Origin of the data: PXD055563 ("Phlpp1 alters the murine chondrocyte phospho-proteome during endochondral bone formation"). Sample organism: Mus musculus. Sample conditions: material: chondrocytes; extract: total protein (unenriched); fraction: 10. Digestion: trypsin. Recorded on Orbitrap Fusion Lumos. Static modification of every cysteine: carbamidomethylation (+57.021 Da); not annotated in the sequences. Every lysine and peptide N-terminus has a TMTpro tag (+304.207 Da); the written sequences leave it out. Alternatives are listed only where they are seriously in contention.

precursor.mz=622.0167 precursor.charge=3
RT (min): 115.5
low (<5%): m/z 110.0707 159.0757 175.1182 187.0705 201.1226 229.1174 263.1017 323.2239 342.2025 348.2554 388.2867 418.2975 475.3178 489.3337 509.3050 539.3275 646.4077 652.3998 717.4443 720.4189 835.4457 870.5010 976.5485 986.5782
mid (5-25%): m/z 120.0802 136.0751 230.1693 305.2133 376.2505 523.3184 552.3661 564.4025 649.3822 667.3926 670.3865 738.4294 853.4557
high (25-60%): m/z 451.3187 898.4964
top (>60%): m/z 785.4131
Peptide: AFFDLIDADTK
Assignment confidence: 0.99
Could also be: none
PTMs: only the fixed ones
Elemental formula: C74[13C]14H136N14[15N]4O25
Theoretical neutral mass: 1863.0275 Da
Mass error: +0.4 ppm
Backbone bonds with an ion: 10 of 10
From protein: GPI inositol-deacylase (Pgap1, Q3UUQ7)
Organism: Mus musculus
Order not fixed by the main ion series: none
Matched peaks: 785.4131 [b4] | 451.3187 [y1] | 898.4964 [b5] | 523.3184 [b2] | 552.3661 [y2] | 376.2505 [b1] | 667.3926 [y3] | 853.4557 [y5] | 120.0802 [imm. F] | 670.3865 [b3] | 305.2133 [intact tag] | 738.4294 [y4] | 649.3822 [y3-H2O] | 870.5010 [a5] | 229.1174 [int. DL] | 263.1017 [int. FD] | 835.4457 [y5-H2O] | 201.1226 [int. DL-CO] | 187.0705 [int. DA] | 720.4189 [y4-H2O] | 159.0757 [int. DA-CO] | 342.2025 [int. DLI] | 348.2554 [a1]